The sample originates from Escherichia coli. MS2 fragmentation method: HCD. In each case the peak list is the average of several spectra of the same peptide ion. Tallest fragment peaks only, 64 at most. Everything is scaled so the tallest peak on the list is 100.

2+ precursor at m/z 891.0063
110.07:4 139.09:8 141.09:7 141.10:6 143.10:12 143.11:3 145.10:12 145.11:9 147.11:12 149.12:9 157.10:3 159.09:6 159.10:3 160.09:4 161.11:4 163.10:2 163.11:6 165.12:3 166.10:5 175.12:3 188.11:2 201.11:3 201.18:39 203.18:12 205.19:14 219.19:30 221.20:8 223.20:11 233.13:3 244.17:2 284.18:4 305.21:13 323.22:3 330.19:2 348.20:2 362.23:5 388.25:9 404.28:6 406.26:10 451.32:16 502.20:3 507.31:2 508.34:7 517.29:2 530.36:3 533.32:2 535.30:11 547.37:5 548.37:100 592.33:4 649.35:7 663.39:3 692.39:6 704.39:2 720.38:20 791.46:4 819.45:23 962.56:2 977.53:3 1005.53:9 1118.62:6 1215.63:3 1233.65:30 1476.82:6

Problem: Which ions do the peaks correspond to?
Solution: y1 at 451.32, y2 at 548.37, y3 at 663.39, y5 at 962.56, b1 at 406.26, b2 at 535.30, b3 at 592.33, b4 at 649.35, b5 at 720.38, b6 at 819.45, b7 at 1005.53, b8 at 1118.62, b9 at 1233.65, y2-18 at 530.36, b2-18 at 517.29, b9-18 at 1215.63, a2 at 507.31, a5 at 692.39, a6 at 791.46, a7 at 977.53, W immonium at 159.09, intact tag at 305.21

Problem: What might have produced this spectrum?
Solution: [iTRAQ8plex]-TEGGAVWLDPK[iTRAQ8plex] (0.99)

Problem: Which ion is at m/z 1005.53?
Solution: The peak at m/z 1005.53 comes from b7, that is, the first 7 residues (TEGGAVW), charge 1+.

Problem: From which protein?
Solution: Tyrosine--tRNA ligase (tyrS, P0AGJ9), residues 239 to 249.

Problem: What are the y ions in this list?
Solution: y1, y2, y3 and y5.